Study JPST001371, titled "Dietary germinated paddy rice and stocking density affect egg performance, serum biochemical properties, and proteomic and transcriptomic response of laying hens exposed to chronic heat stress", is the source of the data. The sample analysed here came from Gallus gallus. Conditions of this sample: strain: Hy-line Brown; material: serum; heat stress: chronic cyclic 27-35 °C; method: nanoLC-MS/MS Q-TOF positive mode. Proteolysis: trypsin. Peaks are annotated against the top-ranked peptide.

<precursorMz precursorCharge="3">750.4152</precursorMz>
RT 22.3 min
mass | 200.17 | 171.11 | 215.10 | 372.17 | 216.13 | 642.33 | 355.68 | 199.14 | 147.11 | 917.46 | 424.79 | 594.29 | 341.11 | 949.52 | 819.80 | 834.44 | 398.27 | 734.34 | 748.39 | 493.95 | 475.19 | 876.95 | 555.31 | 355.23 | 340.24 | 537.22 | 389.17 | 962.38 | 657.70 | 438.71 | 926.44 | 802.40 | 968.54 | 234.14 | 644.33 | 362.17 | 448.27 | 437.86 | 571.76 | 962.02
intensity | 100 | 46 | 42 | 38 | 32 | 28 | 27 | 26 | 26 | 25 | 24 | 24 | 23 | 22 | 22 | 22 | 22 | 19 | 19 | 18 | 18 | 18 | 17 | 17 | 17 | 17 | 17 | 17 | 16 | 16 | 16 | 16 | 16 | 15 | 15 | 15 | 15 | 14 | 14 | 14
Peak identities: 234.14 is y2 +SK | 448.27 is y4 +TL | 642.33 is y12++ | 834.44 is y16++ | 962.02 is y19++ +AAL | 398.27 is b4 | 216.13 is y2-H2O | 917.46 is y18-H2O++ | 200.17 is a2 | 355.23 is int. VAAL
Possible peptides:
1. KVVAALIEAANHIDDIAGTLSK: fairly high, 90%
PTMs: none | Chemical formula: C99H169N27O32 | Theoretical neutral mass: 2248.2427 Da | Precursor error: -8.4 ppm | Intensity explained: 31% | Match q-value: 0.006 | Precursor neutral mass: 2248.224 Da